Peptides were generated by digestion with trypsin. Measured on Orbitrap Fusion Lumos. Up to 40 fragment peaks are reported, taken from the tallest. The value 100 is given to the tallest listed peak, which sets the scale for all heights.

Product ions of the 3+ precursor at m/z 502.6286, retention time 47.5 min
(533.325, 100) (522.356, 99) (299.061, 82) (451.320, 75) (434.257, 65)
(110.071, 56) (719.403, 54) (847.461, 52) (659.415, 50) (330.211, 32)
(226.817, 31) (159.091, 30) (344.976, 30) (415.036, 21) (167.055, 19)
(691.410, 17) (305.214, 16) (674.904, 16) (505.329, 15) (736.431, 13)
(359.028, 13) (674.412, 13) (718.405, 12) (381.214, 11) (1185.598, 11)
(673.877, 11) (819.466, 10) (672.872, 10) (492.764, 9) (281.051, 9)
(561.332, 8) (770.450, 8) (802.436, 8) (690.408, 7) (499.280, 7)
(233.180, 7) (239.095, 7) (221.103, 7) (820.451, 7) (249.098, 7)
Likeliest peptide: [+304.2071]-EVWQHAK[+304.2071] (99%)
Monoisotopic mass: 1504.8647 Da
Precursor error: -0.5 ppm
Bonds covered: 6 of 6
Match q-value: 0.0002
Neutral mass: 1504.864 Da
Labelled peaks:
m/z 451.320: y1+
m/z 522.356: y2+
m/z 659.415: y3+
m/z 330.211: y3++
m/z 434.257: b1+
m/z 533.325: b2+
m/z 719.403: b3+
m/z 847.461: b4+
m/z 492.764: b5++
m/z 770.450: y4-NH3+
m/z 505.329: a2+
m/z 691.410: a3+
m/z 819.466: a4+
m/z 110.071: imm H
m/z 159.091: imm W
m/z 305.214: tag ion